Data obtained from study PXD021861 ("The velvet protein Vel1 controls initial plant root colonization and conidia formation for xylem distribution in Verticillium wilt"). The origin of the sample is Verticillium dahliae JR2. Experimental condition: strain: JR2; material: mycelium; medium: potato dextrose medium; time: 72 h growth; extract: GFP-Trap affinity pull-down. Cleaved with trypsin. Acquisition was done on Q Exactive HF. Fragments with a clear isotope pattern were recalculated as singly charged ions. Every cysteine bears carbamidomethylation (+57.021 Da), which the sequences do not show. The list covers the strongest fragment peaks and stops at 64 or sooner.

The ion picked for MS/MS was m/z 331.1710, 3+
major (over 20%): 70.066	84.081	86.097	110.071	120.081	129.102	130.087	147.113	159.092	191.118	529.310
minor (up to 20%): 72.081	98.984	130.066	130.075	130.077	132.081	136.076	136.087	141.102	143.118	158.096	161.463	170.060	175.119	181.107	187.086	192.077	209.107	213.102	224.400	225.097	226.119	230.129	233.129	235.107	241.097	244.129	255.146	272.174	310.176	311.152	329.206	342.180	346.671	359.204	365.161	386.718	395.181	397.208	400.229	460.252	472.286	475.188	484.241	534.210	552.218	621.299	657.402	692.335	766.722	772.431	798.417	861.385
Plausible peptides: {"LWAHSSYK": 0.99}
Chemical formula: C47H66N12O12 | Precursor mass error: -1.2 ppm | Backbone bonds with an ion: 6 of 7 | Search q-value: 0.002 | Residues whose order the peaks leave open: L1-W2
Peak identities:
84.081: imm K-NH3
86.097: imm L/I
110.071: imm H
129.102: y(1)-H2O
130.087: y(1)-NH3
136.076: imm Y
147.113: y(1)
159.092: imm W
272.174: a(2)
310.176: y(2)
311.152: y(5)^2
346.671: y(6)^2
395.181: internal WAH
397.208: y(3)
484.241: y(4)
621.299: y(5)
692.335: y(6)
861.385: y(7)-NH3